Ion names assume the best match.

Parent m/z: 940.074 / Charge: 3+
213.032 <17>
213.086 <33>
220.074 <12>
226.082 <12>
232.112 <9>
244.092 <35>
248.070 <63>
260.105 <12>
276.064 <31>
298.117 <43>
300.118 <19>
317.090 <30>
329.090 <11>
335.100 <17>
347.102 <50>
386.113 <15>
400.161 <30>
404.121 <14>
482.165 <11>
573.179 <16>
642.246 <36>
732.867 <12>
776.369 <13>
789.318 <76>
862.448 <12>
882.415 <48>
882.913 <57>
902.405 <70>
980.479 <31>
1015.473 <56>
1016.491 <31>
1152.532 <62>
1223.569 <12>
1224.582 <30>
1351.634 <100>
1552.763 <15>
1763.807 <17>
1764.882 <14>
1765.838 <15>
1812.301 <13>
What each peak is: 213.086 -> int(DP), 220.074 -> a2, 232.112 -> int(C[+57.0215]V-CO), 248.070 -> b2, 260.105 -> int(C[+57.0215]V), 300.118 -> int(PDS), 317.090 -> b3-H2O, 335.100 -> b3, 404.121 -> b4-H2O, 642.246 -> y4, 732.867 -> y12^2, 776.369 -> y13^2, 789.318 -> y5, 882.415 -> y15^2, 882.913 -> y15^2 iso1, 902.405 -> y6, 1015.473 -> y7, 1152.532 -> y8, 1223.569 -> y9, 1351.634 -> y11, 1763.807 -> y15
Candidate peptides:
1. SC[+57.0215]SSSC[+57.0215]VATDPDSIGAAHLIFC[+57.0215]C[+57.0215]FR, very strong
Calculated mass: 2817.1979 Da
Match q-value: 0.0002
Protein's organism: Homo sapiens

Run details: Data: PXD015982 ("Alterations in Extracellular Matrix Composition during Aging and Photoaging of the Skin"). Source species: Homo sapiens. Experimental condition: material: skin, forearm (sun-exposed). The protease here was trypsin. Instrument = LTQ Orbitrap Velos.